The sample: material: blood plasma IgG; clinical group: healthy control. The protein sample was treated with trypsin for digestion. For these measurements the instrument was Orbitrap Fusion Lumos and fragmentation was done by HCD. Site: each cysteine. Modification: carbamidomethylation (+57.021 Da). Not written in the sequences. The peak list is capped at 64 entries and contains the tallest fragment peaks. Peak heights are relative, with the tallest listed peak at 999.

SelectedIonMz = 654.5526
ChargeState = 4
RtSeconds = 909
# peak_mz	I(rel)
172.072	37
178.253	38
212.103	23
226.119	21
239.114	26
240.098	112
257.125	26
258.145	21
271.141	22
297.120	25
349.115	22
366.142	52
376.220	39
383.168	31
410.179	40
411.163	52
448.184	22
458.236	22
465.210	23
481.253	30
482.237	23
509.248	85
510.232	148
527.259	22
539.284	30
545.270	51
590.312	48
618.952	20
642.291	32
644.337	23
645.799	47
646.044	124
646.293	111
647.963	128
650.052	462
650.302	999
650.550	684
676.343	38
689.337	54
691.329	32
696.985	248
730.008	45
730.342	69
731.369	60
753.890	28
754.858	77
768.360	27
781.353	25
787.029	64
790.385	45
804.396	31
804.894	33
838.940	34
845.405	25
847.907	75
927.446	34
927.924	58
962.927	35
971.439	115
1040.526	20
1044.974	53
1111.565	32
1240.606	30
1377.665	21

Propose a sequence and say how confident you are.
QQGNVFSCSVMHEALHNHYTQK - firm, 99%

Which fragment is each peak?
y3+ = 376.220 | y4+ = 539.284 | y5+ = 676.343 | y5+++ = 226.119 | y6+ = 790.385 | y7+ = 927.446 | y8+ = 1040.526 | y9+ = 1111.565 | y10+ = 1240.606 | y11+ = 1377.665 | y11++ = 689.337 | y12++ = 754.858 | y13++ = 804.396 | y14++ = 847.907 | y15++ = 927.924 | y15+++ = 618.952 | y16++ = 971.439 | y16+++ = 647.963 | y17++ = 1044.974 | y17+++ = 696.985 | y18+++ = 730.008 | y20+++ = 787.029 | b2+ = 257.125 | b5+ = 527.259 | y2-NH3+ = 258.145 | y16-NH3++ = 962.927 | b2-H2O+ = 239.114 | b2-NH3+ = 240.098 | b3-NH3+ = 297.120 | b4-H2O+ = 410.179 | b4-NH3+ = 411.163 | b5-H2O+ = 509.248 | b5-NH3+ = 510.232 | prec-H2O++++ = 650.052 | prec-NH3++++ = 650.302 | GN internal = 172.072 | GNV internal = 271.141 | prec-NH3++++ isotope = 650.550 | y18+++ isotope = 730.342 | y13++ isotope = 804.894

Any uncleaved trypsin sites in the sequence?
No site was missed.